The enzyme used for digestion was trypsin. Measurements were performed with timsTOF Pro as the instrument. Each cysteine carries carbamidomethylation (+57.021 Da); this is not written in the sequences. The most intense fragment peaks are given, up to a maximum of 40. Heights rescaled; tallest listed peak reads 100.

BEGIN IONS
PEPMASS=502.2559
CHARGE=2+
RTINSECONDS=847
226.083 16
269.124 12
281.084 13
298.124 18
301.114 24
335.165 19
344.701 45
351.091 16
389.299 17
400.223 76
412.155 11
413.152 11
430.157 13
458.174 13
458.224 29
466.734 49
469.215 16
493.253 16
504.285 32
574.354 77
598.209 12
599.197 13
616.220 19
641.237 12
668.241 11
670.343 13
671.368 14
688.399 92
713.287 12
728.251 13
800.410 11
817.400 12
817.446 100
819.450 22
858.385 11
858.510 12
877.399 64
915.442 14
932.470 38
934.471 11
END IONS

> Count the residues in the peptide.
9 residues in total.

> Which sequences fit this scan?
ADENADLKK, probability 0.99

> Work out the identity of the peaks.
301.114 [int. NAD]; 344.701 [y6^2]; 400.223 [y7-H2O^2]; 430.157 [b4]; 458.224 [y8-NH3^2]; 466.734 [y8^2]; 493.253 [parent-H2O^2]; 574.354 [y5]; 598.209 [b6-H2O]; 599.197 [b6-NH3]; 616.220 [b6]; 671.368 [y6-NH3]; 688.399 [y6]; 800.410 [y7-NH3]; 817.446 [y7]; 915.442 [y8-NH3]; 932.470 [y8]

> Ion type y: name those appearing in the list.
y5, y6, y7 and y8.

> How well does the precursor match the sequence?
theoretical_mz=502.2564; error=-0.9 ppm.